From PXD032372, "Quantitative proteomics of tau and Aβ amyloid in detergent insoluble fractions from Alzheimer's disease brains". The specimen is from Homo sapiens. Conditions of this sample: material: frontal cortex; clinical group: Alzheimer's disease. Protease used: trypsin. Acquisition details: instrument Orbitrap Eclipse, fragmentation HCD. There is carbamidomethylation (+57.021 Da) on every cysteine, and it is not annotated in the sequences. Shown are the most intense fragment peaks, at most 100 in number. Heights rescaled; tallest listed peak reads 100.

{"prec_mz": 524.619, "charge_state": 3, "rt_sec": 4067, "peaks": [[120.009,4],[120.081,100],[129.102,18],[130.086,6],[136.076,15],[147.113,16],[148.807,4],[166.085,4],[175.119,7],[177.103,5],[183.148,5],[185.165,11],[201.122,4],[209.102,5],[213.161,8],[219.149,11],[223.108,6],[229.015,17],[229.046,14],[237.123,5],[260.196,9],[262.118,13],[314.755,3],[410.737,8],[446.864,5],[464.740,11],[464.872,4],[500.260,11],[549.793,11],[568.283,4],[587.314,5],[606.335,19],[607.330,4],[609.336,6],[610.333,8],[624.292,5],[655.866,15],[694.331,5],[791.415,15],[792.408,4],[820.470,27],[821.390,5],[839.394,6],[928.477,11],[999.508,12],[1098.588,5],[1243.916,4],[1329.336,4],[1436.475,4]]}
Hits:
- GGFVLVAHSDSEILK, 0.99
Precursor neutral mass: 1570.835 Da
Order not fixed by the main ion series: G1-F3, S9-I13
Peaks accounted for: {"120.08": "Imm-F", "129.10": "y1-H2O", "130.09": "y1-NH3", "147.11": "y1", "185.17": "int(VL-CO)", "209.10": "int(AH)", "213.16": "int(VL)", "260.20": "y2", "262.12": "b3", "464.74": "y8++", "500.26": "y9++", "549.79": "y10++", "606.34": "y11++", "655.87": "y12++", "791.42": "y7", "928.48": "y8", "999.51": "y9", "1098.59": "y10"}